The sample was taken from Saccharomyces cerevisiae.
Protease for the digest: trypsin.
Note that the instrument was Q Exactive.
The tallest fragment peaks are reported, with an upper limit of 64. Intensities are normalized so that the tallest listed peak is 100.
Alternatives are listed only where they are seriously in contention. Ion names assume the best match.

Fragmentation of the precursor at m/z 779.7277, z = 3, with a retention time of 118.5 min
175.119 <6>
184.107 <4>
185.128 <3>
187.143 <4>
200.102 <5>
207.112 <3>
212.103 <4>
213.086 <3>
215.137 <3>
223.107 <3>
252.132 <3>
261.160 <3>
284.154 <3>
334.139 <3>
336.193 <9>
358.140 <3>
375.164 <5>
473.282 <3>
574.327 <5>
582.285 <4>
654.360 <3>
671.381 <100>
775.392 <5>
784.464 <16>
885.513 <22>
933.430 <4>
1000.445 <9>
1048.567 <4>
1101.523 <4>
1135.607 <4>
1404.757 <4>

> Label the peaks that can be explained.
  175.119 y1 +R
  473.282 y4 +INA
  574.327 y5 +T
  671.381 y6 +P
  336.193 y6++
  784.464 y7 +L
  885.513 y8 +T
  1048.567 y9 +Y
  1135.607 y10 +S
  1404.757 y13 +PAT
  212.103 b2 +NP
  375.164 b3 +Y
  933.430 b8
  1101.523 b10 +PA
  358.140 b3-NH3
  184.107 a2
  187.143 int TL-CO
  213.086 int DP
  215.137 int TL

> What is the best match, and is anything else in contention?
NPYSDLKDPATSYTLPTINAR
Posterior probability: 99%
Other possibilities: none close